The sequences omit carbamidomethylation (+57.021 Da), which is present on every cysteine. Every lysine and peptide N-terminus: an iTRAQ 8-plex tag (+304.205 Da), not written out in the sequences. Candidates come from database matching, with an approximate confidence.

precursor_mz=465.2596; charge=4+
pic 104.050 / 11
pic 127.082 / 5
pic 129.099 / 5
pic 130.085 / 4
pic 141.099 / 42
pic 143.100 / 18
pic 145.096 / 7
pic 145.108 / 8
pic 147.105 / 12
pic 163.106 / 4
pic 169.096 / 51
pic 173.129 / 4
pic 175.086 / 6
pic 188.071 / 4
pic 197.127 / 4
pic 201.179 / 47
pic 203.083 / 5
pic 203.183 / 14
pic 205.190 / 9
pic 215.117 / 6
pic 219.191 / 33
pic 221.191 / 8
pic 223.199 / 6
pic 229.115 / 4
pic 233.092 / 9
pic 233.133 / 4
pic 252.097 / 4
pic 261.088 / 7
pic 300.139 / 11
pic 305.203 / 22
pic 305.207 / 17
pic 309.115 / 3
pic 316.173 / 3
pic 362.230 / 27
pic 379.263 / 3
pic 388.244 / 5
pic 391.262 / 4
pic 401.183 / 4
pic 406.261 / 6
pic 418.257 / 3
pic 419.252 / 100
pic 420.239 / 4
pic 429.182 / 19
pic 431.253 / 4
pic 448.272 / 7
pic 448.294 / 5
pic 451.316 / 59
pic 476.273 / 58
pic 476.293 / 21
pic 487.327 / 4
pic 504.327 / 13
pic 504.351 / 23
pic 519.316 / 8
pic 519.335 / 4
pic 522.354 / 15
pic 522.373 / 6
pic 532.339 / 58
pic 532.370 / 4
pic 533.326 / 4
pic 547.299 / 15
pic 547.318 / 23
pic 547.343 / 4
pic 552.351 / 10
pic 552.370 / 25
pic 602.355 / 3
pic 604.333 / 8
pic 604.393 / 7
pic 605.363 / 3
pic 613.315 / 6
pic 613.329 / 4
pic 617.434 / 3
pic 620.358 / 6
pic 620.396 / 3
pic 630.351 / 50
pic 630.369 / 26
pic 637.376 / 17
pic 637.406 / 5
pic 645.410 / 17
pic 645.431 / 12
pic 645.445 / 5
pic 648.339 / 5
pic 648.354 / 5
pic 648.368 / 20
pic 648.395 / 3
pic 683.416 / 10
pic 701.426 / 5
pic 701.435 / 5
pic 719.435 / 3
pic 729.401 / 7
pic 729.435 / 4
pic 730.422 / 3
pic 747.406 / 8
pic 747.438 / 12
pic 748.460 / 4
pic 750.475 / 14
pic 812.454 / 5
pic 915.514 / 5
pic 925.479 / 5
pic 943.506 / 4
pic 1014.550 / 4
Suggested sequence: GNATVPAMEMTK
Posterior probability: 0.99
Molecular formula: C65[13C]14H136N20[15N]2O24S2; Calculated monoisotopic mass: 1856.9950 Da; Bonds covered: 11 of 11; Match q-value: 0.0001; Precursor neutral mass: 1857.009 Da; Stretches of unproven order: none
Peak identities: immonium M (104.050) | PAM internal (300.139) | b1 (362.230) | PAME internal (429.182) | a2 (448.294) | y1 (451.316) | b2 (476.273) | a3 (519.316) | y7-H2O^2+ (547.299) | b3 (547.318) | y2 (552.370) | b4-H2O (630.351) | b4 (648.368) | y3 (683.416) | a5 (719.435) | b5-H2O (729.435) | b5-NH3 (730.422) | b5 (747.438) | y4 (812.454) | b7 (915.514) | y5-H2O (925.479) | y5 (943.506) | y6 (1014.550)

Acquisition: Derived from Arachis hypogaea. Experimental condition: run type: fraction series; material: shell; extract: high-pH reversed-phase peptide fraction; itraq channels: mixed treatment conditions. Protein cleavage by trypsin. Spectrometer: TripleTOF 5600.